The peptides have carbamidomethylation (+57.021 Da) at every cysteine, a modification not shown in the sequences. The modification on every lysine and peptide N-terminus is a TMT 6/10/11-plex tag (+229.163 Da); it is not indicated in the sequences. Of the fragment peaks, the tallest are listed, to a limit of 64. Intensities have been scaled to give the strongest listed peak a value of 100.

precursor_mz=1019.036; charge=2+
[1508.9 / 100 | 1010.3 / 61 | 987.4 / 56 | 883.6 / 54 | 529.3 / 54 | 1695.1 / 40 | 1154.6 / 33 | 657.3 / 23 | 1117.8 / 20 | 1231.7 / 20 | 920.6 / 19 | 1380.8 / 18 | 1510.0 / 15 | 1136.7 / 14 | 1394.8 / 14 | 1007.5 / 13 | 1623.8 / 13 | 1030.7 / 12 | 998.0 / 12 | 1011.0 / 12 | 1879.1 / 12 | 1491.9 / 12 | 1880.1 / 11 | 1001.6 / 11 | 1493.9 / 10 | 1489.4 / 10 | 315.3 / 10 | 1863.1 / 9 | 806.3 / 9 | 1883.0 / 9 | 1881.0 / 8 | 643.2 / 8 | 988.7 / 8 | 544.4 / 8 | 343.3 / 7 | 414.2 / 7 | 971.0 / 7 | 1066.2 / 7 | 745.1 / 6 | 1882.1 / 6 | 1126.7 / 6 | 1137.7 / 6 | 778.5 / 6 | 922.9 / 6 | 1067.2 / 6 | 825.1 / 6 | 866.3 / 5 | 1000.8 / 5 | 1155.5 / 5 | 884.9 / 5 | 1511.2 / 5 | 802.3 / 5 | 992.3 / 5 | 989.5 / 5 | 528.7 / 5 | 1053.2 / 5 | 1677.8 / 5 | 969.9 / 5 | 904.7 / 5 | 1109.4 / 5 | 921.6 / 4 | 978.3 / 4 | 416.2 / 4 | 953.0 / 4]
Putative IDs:
1. IADNYNSFPELQAGLR (high)
Matched intensity: 64%
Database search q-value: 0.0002
Measured neutral mass: 2036.057 Da
Peak identities: y(4) (416.2), y(5) (544.4), y(6) (657.3), y(8) (883.6), y(9) (1030.7), y(10) (1117.8), y(11) (1231.7), y(12) (1394.8), y(13) (1508.9), y(14) (1623.8), b(1) (343.3), b(2) (414.2), b(3) (529.3), b(5) (806.3), b(6) (920.6), b(7) (1007.5), b(8) (1154.6), b(10) (1380.8), b(11) (1493.9), b(15) (1863.1), y(15)-NH3 (1677.8), b(8)-H2O (1136.7), a(1) (315.3), a(5) (778.5), a(8) (1126.7), precursor-H2O++ (1010.3), b(6) isotope (921.6), b(8) isotope (1155.5), y(13) isotope (1510.0)

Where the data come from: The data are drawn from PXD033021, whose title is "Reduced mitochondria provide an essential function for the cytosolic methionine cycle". This sample is of Paratrimastix pyriformis origin. Sample details: material: cells; tmt channels: differential centrifugation subcellular fractions (LOPIT). Proteins were digested with trypsin. Setup: Orbitrap Fusion, CID. MS2 resolution: low (0.5 m/z tolerance).